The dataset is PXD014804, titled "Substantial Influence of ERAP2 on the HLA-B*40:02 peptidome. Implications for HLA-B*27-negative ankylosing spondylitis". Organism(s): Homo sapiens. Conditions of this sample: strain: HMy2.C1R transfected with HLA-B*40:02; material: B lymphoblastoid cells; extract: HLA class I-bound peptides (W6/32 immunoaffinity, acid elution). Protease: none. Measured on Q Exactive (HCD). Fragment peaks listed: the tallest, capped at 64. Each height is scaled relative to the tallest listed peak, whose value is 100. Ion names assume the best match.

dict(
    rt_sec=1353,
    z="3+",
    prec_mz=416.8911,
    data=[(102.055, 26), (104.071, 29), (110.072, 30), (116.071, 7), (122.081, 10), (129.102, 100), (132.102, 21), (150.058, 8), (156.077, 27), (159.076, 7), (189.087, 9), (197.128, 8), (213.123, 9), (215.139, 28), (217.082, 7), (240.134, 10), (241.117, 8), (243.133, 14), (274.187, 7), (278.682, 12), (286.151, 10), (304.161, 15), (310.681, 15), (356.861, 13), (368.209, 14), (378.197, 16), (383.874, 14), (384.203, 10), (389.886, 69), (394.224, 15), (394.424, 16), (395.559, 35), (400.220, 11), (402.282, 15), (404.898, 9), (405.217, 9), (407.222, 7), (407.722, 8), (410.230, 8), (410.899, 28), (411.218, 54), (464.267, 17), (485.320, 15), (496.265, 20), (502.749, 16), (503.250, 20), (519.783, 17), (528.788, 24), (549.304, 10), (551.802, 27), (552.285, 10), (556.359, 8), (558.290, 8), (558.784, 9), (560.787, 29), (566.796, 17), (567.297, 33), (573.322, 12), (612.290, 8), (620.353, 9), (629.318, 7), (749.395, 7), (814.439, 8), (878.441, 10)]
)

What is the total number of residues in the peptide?
A total of 10 residues.

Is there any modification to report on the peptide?
Yes, this peptide carries oxidation on M7.

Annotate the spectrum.
274.187: y2, 402.282: y3, 620.353: y5, 310.681: y5^2+, 749.395: y6, 878.441: y7, 496.265: y8^2+, 560.787: y9^2+, 629.318: b5, 485.320: y4-CH4SO, 556.359: y5-CH4SO, 278.682: y5-CH4SO^2+, 814.439: y7-CH4SO, 464.267: y8-CH4SO^2+, 528.788: y9-CH4SO^2+, 240.134: b2-H2O, 241.117: b2-NH3, 612.290: b5-NH3, 395.559: prec-CH4SO^3+, 411.218: prec-NH3^3+, 102.055: Imm-E

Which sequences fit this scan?
KEIEEAM(+15.99)KRV
Confidence: 99%

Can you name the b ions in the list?
b5.

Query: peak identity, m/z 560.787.
The peak at m/z 560.787 is y9^2+: the last 9 residues (EIEEAMKRV), charge 2+.